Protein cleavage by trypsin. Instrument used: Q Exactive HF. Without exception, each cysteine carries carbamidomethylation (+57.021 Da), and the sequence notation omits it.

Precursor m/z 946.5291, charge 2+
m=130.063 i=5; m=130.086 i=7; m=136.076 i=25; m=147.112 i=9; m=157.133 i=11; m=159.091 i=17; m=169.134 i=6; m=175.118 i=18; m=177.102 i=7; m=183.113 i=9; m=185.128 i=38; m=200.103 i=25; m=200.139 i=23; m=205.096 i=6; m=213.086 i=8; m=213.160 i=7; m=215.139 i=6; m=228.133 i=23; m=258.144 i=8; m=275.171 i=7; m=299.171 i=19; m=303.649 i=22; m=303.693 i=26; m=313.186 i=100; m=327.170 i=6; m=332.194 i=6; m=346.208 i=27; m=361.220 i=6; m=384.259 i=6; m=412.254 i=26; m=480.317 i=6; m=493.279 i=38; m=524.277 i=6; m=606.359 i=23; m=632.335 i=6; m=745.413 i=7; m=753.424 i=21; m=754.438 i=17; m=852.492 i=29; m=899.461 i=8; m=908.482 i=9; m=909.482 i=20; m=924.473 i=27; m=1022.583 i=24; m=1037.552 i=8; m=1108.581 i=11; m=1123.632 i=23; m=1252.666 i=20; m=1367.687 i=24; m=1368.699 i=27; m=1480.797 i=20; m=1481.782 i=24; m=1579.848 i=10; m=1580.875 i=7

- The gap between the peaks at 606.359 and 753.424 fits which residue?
  Delta = 147.065; match: phenylalanine (F) (residue mass 147.068).

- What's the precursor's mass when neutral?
  In daltons, 1891.044, from (m/z − 1.00728) × 2.

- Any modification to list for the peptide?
  No reportable modification.

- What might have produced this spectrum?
  1) LAQVLDETGIVFLFAQK: 0.99

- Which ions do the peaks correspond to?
  * 130.086 = y1-NH3
* 147.112 = y1
* 157.133 = a2
* 185.128 = b2
* 200.103 = internal AQ
* 200.139 = internal QV-CO
* 213.160 = internal VL
* 228.133 = internal QV
* 258.144 = y2-NH3
* 275.171 = y2
* 299.171 = internal AQV
* 313.186 = b3
* 332.194 = internal LFA
* 346.208 = y3
* 384.259 = a4
* 412.254 = b4
* 493.279 = y4
* 606.359 = y5
* 753.424 = y6
* 852.492 = y7
* 909.482 = b9-H2O
* 1022.583 = y9
* 1123.632 = y10
* 1480.797 = y13
* 1579.848 = y14

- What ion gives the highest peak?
  Identity of m/z 313.186: b3 - the first 3 residues (LAQ), charge 1+.